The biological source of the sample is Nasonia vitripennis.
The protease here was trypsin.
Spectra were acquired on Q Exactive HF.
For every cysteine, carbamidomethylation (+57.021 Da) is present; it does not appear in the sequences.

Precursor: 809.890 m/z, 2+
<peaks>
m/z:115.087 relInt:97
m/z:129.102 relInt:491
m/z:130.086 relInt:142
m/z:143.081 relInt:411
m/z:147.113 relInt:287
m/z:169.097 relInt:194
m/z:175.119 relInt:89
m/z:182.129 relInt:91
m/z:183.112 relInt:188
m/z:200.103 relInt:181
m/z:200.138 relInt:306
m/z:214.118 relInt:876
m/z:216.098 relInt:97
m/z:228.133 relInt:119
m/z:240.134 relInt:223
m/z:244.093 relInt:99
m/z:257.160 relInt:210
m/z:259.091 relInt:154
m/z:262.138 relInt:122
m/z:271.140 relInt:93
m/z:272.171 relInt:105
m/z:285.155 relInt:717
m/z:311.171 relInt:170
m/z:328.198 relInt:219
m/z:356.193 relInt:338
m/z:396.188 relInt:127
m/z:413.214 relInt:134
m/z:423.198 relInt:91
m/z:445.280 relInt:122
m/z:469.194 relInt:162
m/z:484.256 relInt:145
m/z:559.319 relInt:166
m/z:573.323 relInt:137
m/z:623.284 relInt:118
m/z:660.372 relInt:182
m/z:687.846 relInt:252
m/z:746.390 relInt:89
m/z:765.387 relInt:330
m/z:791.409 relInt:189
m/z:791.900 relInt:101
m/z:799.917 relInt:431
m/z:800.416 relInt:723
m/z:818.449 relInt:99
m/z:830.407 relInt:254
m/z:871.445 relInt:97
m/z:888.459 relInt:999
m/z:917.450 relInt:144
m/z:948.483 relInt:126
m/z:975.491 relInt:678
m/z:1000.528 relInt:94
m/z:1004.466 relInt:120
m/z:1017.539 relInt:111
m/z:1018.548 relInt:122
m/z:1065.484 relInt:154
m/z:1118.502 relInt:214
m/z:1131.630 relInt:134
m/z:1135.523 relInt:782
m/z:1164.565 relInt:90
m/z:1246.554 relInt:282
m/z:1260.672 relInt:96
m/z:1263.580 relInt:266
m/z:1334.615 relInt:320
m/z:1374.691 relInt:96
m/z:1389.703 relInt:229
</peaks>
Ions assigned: y1 147.113; y4 445.280; y5 559.319; y6 660.372; y7 791.409; y8 888.459; y9 975.491; y10 1135.523; y11 1263.580; y12 1334.615; b2 143.081; b3 214.118; b4 285.155; b5 356.193; y1-H2O 129.102; y1-NH3 130.086; y10-NH3 1118.502; y11-NH3 1246.554; y11-H2O++ 623.284; a2 115.087; a4 257.160; a5 328.198; internal-AQ 200.103; internal-NI-CO 200.138; internal-TN 216.098; internal-NI 228.133; internal-AAQ 271.140; internal-NANI 413.214
Match: AAAAAQCSPMTNANIK
Confidence: 99%
Modified residues: only the fixed ones
Molecular formula: C65H111N21O23S2
Cleavages seen: 12 of 15
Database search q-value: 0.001
Termini: one end was not made by the enzyme